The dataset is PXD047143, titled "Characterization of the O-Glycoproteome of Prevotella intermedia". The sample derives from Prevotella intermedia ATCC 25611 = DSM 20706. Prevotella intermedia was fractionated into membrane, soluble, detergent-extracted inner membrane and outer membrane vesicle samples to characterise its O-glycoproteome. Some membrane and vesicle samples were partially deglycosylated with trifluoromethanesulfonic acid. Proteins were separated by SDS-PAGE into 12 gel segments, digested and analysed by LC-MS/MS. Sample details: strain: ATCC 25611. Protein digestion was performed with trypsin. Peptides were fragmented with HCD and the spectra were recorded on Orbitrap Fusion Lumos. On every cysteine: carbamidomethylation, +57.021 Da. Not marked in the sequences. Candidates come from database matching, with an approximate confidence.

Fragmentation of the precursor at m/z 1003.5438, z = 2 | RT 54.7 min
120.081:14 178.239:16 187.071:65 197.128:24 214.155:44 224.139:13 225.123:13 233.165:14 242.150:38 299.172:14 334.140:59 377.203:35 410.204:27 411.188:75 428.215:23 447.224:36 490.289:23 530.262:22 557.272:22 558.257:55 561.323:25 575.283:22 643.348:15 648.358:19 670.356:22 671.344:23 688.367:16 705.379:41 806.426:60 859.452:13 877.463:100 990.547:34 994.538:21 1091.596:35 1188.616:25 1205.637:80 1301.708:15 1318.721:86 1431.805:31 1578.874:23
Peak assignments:
imm F: 120.081
int GE: 187.071
a2: 214.155
b2-H2O: 224.139
b2-NH3: 225.123
b2: 242.150
b3: 299.172
int GEF: 334.140
y3: 377.203
b4-H2O: 410.204
b4-NH3: 411.188
b4: 428.215
int LGEF: 447.224
y4: 490.289
b5-H2O: 557.272
b5-NH3: 558.257
y5: 561.323
b5: 575.283
y6: 648.358
b6-H2O: 670.356
b6-NH3: 671.344
b6: 688.367
y7: 705.379
y8: 806.426
y9-H2O: 859.452
y9: 877.463
y10: 990.547
p-H2O^2: 994.538
y11: 1091.596
y12-NH3: 1188.616
y12: 1205.637
b12: 1301.708
y13: 1318.721
y14: 1431.805
y15: 1578.874
Suggested sequence: QLGEFIINTIATGSALTEK, 99%
PTMs: none | Elemental formula: C89H148N22O30 | Calculated mass: 2005.0732 Da | Precursor error: -0.1 ppm | Share of listed intensity explained: 93% | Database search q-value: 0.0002 | Observed mass: 2005.073 Da | Specificity: one end was not made by the enzyme